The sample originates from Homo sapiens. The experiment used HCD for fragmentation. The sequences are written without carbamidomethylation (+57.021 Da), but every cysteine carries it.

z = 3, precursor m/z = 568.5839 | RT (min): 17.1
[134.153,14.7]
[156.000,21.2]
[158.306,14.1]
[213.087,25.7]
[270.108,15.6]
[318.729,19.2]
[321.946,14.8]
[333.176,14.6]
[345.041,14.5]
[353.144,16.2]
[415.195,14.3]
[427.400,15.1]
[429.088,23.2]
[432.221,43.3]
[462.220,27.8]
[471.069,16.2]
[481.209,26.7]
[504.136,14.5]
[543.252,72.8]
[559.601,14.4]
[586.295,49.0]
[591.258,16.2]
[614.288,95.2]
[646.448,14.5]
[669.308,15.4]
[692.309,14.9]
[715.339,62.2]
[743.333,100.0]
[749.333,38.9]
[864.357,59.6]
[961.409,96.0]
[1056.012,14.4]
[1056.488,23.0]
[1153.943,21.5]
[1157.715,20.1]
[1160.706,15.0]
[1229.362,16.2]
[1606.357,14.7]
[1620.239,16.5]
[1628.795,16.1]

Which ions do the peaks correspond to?
743.333 b6; 961.409 y9; 614.288 b5; 543.252 b4; 715.339 a6; 864.357 y8; 586.295 a5; 749.333 y7; 462.220 y4; 481.209 y9²⁺; 213.087 int. PD; 591.258 y5; 270.108 int. PDG; 692.309 y6; 333.176 y3; 415.195 b3

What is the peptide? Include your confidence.
REEQAEPDGTEEADK (almost certain)

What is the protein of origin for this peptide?
Myosin-7 (MYH7, P12883), residues 369 to 383.